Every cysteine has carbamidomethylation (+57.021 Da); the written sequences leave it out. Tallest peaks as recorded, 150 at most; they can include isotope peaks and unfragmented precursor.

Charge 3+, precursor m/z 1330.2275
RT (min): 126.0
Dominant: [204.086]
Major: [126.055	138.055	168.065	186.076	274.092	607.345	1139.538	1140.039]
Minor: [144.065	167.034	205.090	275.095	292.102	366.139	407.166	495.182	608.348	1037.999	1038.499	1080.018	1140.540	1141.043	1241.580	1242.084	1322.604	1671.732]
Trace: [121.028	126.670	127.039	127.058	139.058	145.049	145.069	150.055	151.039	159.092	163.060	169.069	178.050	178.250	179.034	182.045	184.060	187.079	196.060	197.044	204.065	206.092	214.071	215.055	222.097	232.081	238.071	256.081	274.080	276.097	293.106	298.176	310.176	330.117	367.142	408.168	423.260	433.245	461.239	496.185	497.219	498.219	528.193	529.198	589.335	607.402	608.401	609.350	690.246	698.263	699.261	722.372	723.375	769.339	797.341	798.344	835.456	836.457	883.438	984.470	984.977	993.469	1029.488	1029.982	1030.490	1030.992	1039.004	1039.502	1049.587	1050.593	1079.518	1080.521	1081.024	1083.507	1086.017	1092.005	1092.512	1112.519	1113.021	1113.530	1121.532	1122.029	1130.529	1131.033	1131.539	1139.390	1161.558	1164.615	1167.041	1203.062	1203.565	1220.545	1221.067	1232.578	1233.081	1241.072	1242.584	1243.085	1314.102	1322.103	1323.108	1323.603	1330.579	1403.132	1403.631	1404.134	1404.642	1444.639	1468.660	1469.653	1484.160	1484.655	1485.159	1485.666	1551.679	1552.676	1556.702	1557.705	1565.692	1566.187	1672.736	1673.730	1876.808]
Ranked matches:
1. YFWYHN[Glycan:HexNAc4Hex5NeuAc1]DTLLDPSLYK (very likely, 90%)
PTMs: an N-glycan of composition HexNAc4Hex5NeuAc1 on N6 | Formula: C174H254N26O80 | Calculated monoisotopic mass: 3987.6607 Da | Cleavages seen: 7 of 15 | Protein's organism: Homo sapiens | Precursor neutral mass: 3987.661 Da | Residues whose order the peaks leave open: Y1-W3, Y4-H5, N6-D7, T8-L9, P12-L14, Y15-K16
Fragment ions:
138.055 → HexNAc fragment
139.058 → HexNAc fragment isotope
144.065 → HexNAc fragment
145.069 → HexNAc fragment isotope
168.065 → HexNAc-2H2O
169.069 → HexNAc-2H2O isotope
186.076 → HexNAc-H2O
187.079 → HexNAc-H2O isotope
204.086 → HexNAc
205.090 → HexNAc isotope
206.092 → HexNAc 2nd isotope
274.092 → NeuAc-H2O
275.095 → NeuAc-H2O isotope
276.097 → NeuAc-H2O 2nd isotope
292.102 → NeuAc
293.106 → NeuAc isotope
298.176 → PSL internal
310.176 → y(2)
366.139 → HexHexNAc
367.142 → HexHexNAc isotope
461.239 → PSLY internal
497.219 → b(3)
498.219 → b(3) isotope
528.193 → Hex2HexNAc
529.198 → Hex2HexNAc isotope
607.345 → y(5)
608.348 → y(5) isotope
609.350 → y(5) 2nd isotope
722.372 → y(6)
723.375 → y(6) isotope
797.341 → b(5)
798.344 → b(5) isotope
835.456 → y(7)
836.457 → y(7) isotope
1037.999 → Y0++
1038.499 → Y0++ isotope
1039.004 → Y0++ 2nd isotope
1039.502 → Y0++ 3rd isotope
1049.587 → y(9)
1050.593 → y(9) isotope
1139.538 → Y1++
1140.039 → Y1++ isotope
1140.540 → Y1++ 2nd isotope
1141.043 → Y1++ 3rd isotope
1241.072 → Y2++
1241.580 → Y2++ isotope
1242.084 → Y2++ 2nd isotope
1242.584 → Y2++ 3rd isotope
1322.103 → Y3++
1322.604 → Y3++ isotope
1323.108 → Y3++ 2nd isotope
1323.603 → Y3++ 3rd isotope
1403.132 → Y4++
1403.631 → Y4++ isotope
1404.134 → Y4++ 2nd isotope
1404.642 → Y4++ 3rd isotope
1468.660 → b(11)
1469.653 → b(11) isotope

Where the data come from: Sample: Homo sapiens. The sample: material: intervertebral disc; extract: 4M guanidine hydrochloride extract, tryptic peptides; fraction: high pH reversed-phase fraction 2. Protease for the digest: trypsin. Instrument: Orbitrap Fusion Lumos; fragmentation: HCD.